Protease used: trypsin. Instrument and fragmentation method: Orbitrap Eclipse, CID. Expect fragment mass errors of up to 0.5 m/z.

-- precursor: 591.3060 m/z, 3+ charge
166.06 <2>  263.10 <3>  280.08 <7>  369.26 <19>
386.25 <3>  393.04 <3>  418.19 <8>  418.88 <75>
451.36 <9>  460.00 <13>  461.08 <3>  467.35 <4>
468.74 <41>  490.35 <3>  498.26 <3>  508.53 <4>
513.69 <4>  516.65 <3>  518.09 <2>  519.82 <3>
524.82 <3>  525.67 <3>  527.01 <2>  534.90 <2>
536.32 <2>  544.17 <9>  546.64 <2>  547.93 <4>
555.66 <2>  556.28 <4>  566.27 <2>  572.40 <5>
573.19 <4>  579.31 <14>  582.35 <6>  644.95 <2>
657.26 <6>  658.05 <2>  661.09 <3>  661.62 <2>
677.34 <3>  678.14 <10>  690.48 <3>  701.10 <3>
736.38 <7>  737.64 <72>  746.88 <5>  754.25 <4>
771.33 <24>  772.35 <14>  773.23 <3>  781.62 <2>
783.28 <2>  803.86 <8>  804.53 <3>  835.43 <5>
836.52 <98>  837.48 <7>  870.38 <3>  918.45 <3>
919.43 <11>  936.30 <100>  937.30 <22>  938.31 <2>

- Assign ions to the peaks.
  166.06,y1 +F
280.08,y2 +N
936.30,y8
418.19,b1 +[+304.2071]-I
369.26,b4 2+ +TAF
836.52,b5 +V
418.88,b5 2+
467.35,b6 2+ +P
746.88,b11 2+
803.86,b12 2+ +N
263.10,y2-NH3
837.48,b5 13C
937.30,y8 13C

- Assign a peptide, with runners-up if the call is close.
  [+304.2071]-ITAFVPNDGC[+57.0215]LNF
ID confidence: 99%
Next best: -

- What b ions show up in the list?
  b1, b4, b5, b6, b11 and b12.

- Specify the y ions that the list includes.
  y1, y2 and y8.

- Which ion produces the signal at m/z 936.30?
  m/z: 936.30 | Ion: y8 | Description: the last 8 residues (PNDGCLNF), charge 1+